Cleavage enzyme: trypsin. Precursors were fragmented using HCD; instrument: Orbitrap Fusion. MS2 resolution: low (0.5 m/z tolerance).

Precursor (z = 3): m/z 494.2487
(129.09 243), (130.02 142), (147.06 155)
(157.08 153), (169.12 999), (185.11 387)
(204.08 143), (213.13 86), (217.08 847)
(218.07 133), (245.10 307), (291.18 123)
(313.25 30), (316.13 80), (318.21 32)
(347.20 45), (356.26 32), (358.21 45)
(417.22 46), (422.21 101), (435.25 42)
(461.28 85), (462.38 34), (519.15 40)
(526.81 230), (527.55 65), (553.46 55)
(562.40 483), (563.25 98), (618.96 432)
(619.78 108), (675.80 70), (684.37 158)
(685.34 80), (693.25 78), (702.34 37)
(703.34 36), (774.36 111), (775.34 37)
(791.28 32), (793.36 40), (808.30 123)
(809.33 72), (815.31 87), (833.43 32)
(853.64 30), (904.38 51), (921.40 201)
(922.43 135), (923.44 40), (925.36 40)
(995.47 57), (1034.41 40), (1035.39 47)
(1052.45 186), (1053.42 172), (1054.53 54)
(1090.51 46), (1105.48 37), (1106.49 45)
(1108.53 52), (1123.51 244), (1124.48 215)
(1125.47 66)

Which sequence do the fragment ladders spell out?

The precursor's neutral mass is 1479.724 Da, given m/z 494.2487 and charge 3+.

Series: y; read from: C-terminus; start: water plus a proton (19.018):
y1 147.06: +128.04 = K/Q
y2 204.08: +57.02 = G
y3 291.18: +87.10 = S
y4 422.21: +131.03 = M
y6 693.25: +271.04 = a gap that could be D + R
y7 808.30: +115.05 = D
y8 921.40: +113.10 = L/I
y9 1052.45: +131.05 = M
y10 1123.51: +71.06 = A
Going from the last y ion to the whole peptide (MH+): 357.22 = an unresolved gap

Here is the b series, read from the N-terminus and starting from a proton (1.007):
b2 245.10: +244.09 = a gap that could be D + E, or F + P, or L/I + M, or M(+15.99) + P
b3 358.21: +113.11 = L/I

Together the steps give [244.09 Da]LAMLD[271.04 Da]MSG(K/Q), with each open stretch written as its mass. L is written for L/I.

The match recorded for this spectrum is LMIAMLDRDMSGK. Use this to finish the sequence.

LM accounts for the 244.09 gap (calc. 244.125).
RD accounts for the 271.04 gap (calc. 271.128).
The whole peptide comes to 1479.725 Da, against 1479.724 measured.

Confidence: confident
Identified fragments:
- 147.06: y1
- 204.08: y2
- 291.18: y3
- 422.21: y4
- 693.25: y6
- 347.20: y6^2+
- 808.30: y7
- 921.40: y8
- 461.28: y8^2+
- 1052.45: y9
- 526.81: y9^2+
- 1123.51: y10
- 562.40: y10^2+
- 618.96: y11^2+
- 684.37: y12^2+
- 245.10: b2
- 358.21: b3
- 129.09: y1-H2O
- 519.15: y5-H2O
- 791.28: y7-NH3
- 904.38: y8-NH3
- 1034.41: y9-H2O
- 1035.39: y9-NH3
- 1105.48: y10-H2O
- 1106.49: y10-NH3
- 217.08: a2
- 809.33: y7 isotope
- 922.43: y8 isotope
- 1124.48: y10 isotope